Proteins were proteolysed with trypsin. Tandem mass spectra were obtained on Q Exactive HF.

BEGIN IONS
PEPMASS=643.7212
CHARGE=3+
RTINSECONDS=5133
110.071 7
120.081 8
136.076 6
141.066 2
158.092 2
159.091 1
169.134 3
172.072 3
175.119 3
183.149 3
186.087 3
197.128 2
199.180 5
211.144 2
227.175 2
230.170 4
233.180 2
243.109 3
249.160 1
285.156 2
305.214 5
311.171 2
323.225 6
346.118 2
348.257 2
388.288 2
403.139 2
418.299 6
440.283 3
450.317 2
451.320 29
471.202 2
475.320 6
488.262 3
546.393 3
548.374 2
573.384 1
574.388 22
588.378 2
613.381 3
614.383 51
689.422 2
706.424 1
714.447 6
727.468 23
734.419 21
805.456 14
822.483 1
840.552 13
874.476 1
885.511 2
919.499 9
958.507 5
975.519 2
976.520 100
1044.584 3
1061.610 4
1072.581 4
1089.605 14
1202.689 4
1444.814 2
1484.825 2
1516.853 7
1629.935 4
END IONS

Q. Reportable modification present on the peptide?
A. Yes. Reportable: a TMTpro tag on the N-terminus, carbamidomethylation on C4 and a TMTpro tag on K12.

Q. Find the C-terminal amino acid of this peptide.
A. Lysine, i.e. K.

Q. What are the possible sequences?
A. (tmtpro)-LGVC(cam)ANGLLIYK(tmtpro)
Probability correct: 99%
Other candidates: none

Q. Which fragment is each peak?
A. {"136.076": "Imm-Y", "158.092": "int. AN-CO", "172.072": "int. NG", "186.087": "int. AN", "199.180": "int. LL-CO", "227.175": "int. LL", "243.109": "int. ANG", "285.156": "int. NGL", "305.214": "intact tag", "346.118": "int. C(cam)AN", "403.139": "int. C(cam)ANG", "418.299": "b1", "451.320": "y1", "475.320": "b2", "546.393": "a3", "574.388": "b3", "614.383": "y2", "706.424": "a4", "727.468": "y3", "734.419": "b4", "805.456": "b5", "840.552": "y4", "919.499": "b6", "958.507": "b7-H2O", "976.520": "b7", "1061.610": "a8", "1072.581": "b8-NH3", "1089.605": "b8", "1202.689": "b9"}

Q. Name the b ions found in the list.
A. b1, b2, b3, b4, b5, b6, b7, b8 and b9.